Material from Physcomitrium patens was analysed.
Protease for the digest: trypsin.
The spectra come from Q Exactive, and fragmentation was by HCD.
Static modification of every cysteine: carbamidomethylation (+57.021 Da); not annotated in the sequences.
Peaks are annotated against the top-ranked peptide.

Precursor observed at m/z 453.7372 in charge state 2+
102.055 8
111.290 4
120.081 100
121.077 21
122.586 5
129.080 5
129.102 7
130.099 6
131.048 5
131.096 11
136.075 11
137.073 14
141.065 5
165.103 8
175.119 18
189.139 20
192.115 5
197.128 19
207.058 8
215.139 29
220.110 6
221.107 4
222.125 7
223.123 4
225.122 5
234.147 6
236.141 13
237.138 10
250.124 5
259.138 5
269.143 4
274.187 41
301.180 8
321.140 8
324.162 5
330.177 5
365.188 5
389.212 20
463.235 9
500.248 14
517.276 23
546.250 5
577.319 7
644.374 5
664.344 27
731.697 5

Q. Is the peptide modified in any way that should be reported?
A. Negative.

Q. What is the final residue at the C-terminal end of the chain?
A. Arginine, i.e. R.

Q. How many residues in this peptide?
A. 7 residues.

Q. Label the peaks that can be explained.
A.
- 175.119: y1 +R
- 274.187: y2 +V
- 389.212: y3 +D
- 517.276: y4 +Q
- 259.138: y4++
- 664.344: y5 +F
- 324.162: y5-NH3++
- 225.122: b2-H2O
- 500.248: b4-H2O
- 102.055: a1
- 215.139: a2
- 120.081: immonium F

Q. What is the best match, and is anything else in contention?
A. ELFQDVR [secure, 98%]

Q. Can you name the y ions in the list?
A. y1, y2, y3, y4 and y5.

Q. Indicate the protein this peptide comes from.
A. Water stress and hypersensitive response domain-containing protein (LOC112274594, A0A2K1IRI2), residues 142 to 148.